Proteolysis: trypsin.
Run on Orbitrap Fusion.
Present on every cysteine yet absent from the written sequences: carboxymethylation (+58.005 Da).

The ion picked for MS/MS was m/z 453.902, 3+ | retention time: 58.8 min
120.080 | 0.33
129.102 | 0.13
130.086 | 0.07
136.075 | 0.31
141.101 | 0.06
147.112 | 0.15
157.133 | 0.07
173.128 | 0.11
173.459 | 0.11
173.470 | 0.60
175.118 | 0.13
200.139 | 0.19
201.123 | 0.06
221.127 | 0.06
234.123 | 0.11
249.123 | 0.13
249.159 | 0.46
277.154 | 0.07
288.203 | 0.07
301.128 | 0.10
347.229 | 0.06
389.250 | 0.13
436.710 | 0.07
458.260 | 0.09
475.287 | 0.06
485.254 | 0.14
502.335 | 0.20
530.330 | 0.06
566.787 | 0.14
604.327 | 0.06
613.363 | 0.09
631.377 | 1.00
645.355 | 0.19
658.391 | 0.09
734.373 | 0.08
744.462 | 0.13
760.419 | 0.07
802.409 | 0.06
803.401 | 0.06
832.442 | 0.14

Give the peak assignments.
y1 +K 147.112, y3 +SI 347.229, y4 +Q 475.287, y5 +E 604.327, y7 +DL 832.442, y8 2+ +H 485.254, y9 2+ +Y 566.787, y1-H2O 129.102, y1-NH3 130.086, y4-NH3 458.260, a2 200.139, immonium Y 136.075

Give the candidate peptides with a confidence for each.
NIYHDLEQSIK, probability 99%

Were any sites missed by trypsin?
There are none.

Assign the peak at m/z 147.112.
At m/z 147.112 the ion is y1, which denotes the last residue (K), charge 1+.

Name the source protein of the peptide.
Protein kinase C and casein kinase substrate in neurons 2 (PACSIN2, A0A8D1LYW3), residues 265 to 275 (other genes whose proteins hold it: 2).